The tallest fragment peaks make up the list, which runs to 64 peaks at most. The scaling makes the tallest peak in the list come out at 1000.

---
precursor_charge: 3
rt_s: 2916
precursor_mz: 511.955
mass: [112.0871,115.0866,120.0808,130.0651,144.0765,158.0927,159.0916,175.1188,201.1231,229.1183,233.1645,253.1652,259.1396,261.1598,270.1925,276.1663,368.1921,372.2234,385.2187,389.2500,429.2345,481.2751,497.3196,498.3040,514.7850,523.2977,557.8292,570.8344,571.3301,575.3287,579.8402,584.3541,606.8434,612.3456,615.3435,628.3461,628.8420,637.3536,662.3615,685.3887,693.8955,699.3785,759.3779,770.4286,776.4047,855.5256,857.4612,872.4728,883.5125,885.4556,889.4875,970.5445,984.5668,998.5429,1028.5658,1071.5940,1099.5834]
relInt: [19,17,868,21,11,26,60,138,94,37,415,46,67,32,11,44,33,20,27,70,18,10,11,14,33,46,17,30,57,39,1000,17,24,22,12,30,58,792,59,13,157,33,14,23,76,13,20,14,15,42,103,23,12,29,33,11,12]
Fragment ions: 579.8402 -> y9(2+), 120.0808 -> F immonium, 637.3536 -> y10(2+), 233.1645 -> a2, 693.8955 -> y11(2+), 175.1188 -> y1, 889.4875 -> y7, 201.1231 -> internal ID-CO, 776.4047 -> y6, 389.2500 -> y3, 259.1396 -> y2-NH3, 159.0916 -> W immonium, 662.3615 -> y5, 628.8420 -> y10-NH3(2+), 571.3301 -> y9-NH3(2+), 523.2977 -> y8(2+), 276.1663 -> y2, 575.3287 -> y4, 229.1183 -> internal ID, 514.7850 -> y8-NH3(2+), 1028.5658 -> y8-NH3, 261.1598 -> b2, 628.3461 -> b5-NH3, 570.8344 -> y9-H2O(2+), 385.2187 -> internal DLR, 158.0927 -> y1-NH3, 372.2234 -> y3-NH3, 112.0871 -> R-NH3 immonium, 498.3040 -> internal IDLR, 759.3779 -> y6-NH3, 685.3887 -> y11-NH3(2+), 270.1925 -> internal LR, 497.3196 -> internal LRLN
Top hit: FIDLRLNSWITR (prob. 99%)
PTMs: none
Monoisotopic mass: 1532.8463 Da
Matched intensity: 90%
Cleavages seen: 11 of 11
Precursor neutral mass: 1532.843 Da
Residues whose order the peaks leave open: none

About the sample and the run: Sample details: run type: standard. Spectra were acquired by HCD fragmentation. Material: synthetic peptides.